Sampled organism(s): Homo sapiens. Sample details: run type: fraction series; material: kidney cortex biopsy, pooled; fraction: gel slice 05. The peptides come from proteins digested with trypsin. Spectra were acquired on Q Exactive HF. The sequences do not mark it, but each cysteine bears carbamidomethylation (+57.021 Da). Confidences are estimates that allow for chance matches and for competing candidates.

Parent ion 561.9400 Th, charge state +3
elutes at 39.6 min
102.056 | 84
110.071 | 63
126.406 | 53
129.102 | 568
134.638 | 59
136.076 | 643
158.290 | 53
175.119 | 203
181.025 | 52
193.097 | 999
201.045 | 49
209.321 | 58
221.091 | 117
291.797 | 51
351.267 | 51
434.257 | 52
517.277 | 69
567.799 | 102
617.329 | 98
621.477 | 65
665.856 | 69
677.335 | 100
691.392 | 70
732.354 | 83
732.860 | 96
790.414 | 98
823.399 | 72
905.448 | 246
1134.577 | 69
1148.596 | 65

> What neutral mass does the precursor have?
M = (m/z − 1.00728) × 3 = 1682.798 Da.

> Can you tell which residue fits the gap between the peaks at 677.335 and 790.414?
With a residue mass of 113.084, leucine or isoleucine (L/I) matches the gap of 113.079.

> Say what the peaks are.
  434.257 y3
  677.335 y5
  790.414 y6
  905.448 y7
  517.277 y8++
  1134.577 y9
  567.799 y9++
  617.329 y10++
  732.354 y12++
  221.091 b2
  129.102 y1-H2O
  193.097 a2
  102.056 imm(E)
  136.076 imm(Y)
  732.860 y12++ M+1

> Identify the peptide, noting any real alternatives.
GYDDVTKDINEMRK (prob. 0.99)

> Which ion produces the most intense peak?
m/z 193.097 is identified as a2, representing the first 2 residues (GY), charge 1+, minus CO.

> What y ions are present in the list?
y3, y5, y6, y7, y8, y9, y10 and y12.